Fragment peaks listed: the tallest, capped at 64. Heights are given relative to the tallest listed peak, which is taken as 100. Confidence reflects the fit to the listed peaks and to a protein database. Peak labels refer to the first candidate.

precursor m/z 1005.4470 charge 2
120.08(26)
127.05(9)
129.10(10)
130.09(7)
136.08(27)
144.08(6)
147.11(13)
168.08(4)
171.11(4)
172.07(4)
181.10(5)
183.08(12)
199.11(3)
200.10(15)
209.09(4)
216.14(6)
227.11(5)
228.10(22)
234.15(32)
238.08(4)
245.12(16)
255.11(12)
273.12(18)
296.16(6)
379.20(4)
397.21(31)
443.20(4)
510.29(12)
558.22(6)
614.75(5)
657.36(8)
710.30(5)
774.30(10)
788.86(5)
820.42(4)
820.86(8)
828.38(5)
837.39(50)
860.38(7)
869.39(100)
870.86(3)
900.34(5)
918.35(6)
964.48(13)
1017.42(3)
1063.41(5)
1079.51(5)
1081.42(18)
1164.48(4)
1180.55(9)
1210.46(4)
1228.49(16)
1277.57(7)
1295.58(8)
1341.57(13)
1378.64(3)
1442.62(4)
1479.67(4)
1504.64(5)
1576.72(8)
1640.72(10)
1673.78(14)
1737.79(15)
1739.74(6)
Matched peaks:
m/z 869.39: y15++
m/z 837.39: y15-CH4SO++
m/z 234.15: y2
m/z 397.21: y3
m/z 136.08: imm(Y)
m/z 120.08: imm(F)
m/z 273.12: b2
m/z 245.12: a2
m/z 1737.79: y15
m/z 1673.78: y15-CH4SO
m/z 147.11: y1
m/z 964.48: y8
m/z 510.29: y4
m/z 255.11: b2-H2O
m/z 129.10: y1-H2O
m/z 1640.72: y14
m/z 1180.55: y10
m/z 1576.72: y14-CH4SO
m/z 657.36: y5
m/z 820.86: y14++
m/z 1295.58: y11
m/z 860.38: y15-H2O++
m/z 1277.57: y11-H2O
m/z 130.09: y1-NH3
m/z 144.08: a1
m/z 216.14: y2-H2O
m/z 558.22: internal PPTM[+15.9949]D
m/z 296.16: internal TPP
m/z 1079.51: y9
m/z 181.10: internal TP-H2O
m/z 788.86: y14-CH4SO++
m/z 820.42: y6
m/z 443.20: internal PPTM[+15.9949]
m/z 172.07: b1
m/z 171.11: internal TP-CO
m/z 1442.62: y12
m/z 379.20: y3-H2O
m/z 1479.67: y13-CH4SO
m/z 199.11: internal TP
Interpretation: [+57.0215]-NTPPTM[+15.9949]DTDGSYFLYSK, probable, 85%
Elemental formula: C88H128N20O32S; Matched intensity: 73%; Backbone bonds with an ion: 14 of 16; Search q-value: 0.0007; Precursor neutral mass: 2008.879 Da; Order not fixed by the main ion series: P4-T5, G10-S11

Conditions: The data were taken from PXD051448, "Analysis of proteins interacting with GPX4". Species of origin: Homo sapiens. Conditions of this sample: strain: HEK293T; material: cell lysate; genotype: empty vector; extract: anti-Flag immunoprecipitation. enzyme=trypsin. Measured on LTQ Orbitrap (HCD).